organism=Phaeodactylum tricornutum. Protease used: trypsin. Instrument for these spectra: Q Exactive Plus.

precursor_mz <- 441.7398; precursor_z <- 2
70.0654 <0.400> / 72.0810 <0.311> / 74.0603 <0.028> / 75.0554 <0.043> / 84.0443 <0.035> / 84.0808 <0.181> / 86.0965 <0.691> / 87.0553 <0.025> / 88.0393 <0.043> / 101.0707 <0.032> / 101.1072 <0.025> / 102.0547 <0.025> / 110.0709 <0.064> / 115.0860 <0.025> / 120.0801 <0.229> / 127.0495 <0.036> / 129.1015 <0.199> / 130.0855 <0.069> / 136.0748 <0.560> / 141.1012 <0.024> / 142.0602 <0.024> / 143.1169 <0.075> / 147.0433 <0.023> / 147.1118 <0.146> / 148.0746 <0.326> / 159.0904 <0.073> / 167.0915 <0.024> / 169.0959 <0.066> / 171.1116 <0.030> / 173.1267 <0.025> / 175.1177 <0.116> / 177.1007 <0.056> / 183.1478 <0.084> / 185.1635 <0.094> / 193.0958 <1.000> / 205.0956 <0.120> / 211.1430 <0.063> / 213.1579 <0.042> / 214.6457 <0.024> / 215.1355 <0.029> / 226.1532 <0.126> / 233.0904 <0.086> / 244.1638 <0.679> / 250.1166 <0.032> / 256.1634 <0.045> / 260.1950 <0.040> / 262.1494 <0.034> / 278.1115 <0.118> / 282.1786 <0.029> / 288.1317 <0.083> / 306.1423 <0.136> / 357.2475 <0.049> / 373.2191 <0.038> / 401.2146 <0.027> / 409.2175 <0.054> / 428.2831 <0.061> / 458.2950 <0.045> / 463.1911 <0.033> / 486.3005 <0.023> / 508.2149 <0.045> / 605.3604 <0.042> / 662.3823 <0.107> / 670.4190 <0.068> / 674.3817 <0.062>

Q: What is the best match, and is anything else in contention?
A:
1. (cam)-YGFTLPK [90%]

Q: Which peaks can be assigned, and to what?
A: 70.0654: imm. P, 74.0603: imm. T, 84.0808: imm. K-NH3, 86.0965: imm. L/I, 101.1072: imm. K, 120.0801: imm. F, 129.1015: y1-H2O, 130.0855: y1-NH3, 136.0748: imm. Y, 147.1118: y1, 177.1007: int. GF-CO, 183.1478: int. LP-CO, 193.0958: a1, 205.0956: int. GF, 211.1430: int. LP, 215.1355: int. TL, 226.1532: y2-H2O, 244.1638: y2, 250.1166: a2, 278.1115: b2, 288.1317: int. GFT-H2O, 306.1423: int. GFT, 357.2475: y3, 458.2950: y4, 508.2149: b4-H2O, 605.3604: y5, 662.3823: y6

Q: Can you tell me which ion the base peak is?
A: m/z 193.0958 represents a1, namely the first residue (Y), charge 1+, minus CO.